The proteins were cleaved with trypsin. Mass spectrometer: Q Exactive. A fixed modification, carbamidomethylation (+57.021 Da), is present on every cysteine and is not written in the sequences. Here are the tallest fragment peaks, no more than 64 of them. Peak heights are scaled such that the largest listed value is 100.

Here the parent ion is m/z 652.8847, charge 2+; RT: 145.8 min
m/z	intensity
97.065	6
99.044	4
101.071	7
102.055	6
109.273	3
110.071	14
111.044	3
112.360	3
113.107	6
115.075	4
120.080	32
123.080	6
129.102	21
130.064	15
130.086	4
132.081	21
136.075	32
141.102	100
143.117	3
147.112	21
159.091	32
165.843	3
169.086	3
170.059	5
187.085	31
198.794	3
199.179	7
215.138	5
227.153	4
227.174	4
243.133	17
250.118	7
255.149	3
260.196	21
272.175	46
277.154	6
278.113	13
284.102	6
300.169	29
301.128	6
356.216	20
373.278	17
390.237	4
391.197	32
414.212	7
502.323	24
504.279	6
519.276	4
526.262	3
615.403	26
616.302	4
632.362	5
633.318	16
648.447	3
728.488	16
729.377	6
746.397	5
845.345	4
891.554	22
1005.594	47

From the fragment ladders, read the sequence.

At charge 2+, a precursor m/z of 652.8847 gives a neutral mass of 1303.755 Da.

The y series goes from the C-terminus, and its starting value is water plus a proton (19.018):
y1 147.112: +128.094 = K
y2 260.196: +113.084 = L/I
y3 373.278: +113.082 = L/I
y4 502.323: +129.045 = E
y5 615.403: +113.080 = L/I
y6 728.488: +113.085 = L/I
y7 891.554: +163.066 = Y
y8 1005.594: +114.040 = N
From the final y ion to the whole peptide (MH+): 299.17 = perhaps L/I + W (order unknown)

b ladder, read from the N-terminal end, beginning with a proton (1.007):
b2 300.169: +299.162 = perhaps L/I + W (order unknown)
b3 414.212: +114.043 = N

Combined: [299.162 Da]NYLLELLK. These steps give only the mass of each gap. Leu and Ile weigh the same, so both are written L.

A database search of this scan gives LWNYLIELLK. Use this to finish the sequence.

LW weighs 299.163, for the gap of 299.162.
Total: 1303.754 Da calculated, 1303.755 Da from the precursor.

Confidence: 0.99
Fragment matches: 147.112: y1, 260.196: y2, 373.278: y3, 502.323: y4, 615.403: y5, 728.488: y6, 891.554: y7, 1005.594: y8, 300.169: b2, 414.212: b3, 129.102: y1-H2O, 130.086: y1-NH3, 272.175: a2, 199.179: int LI-CO, 215.138: int IE-CO, 227.174: int LI, 243.133: int IE, 250.118: int NY-CO, 277.154: int YL, 278.113: int NY, 301.128: int WN, 356.216: int LIE, 390.237: int YLI, 391.197: int NYL, 504.279: int NYLI, 519.276: int YLIE, 102.055: immonium E, 136.075: immonium Y, 159.091: immonium W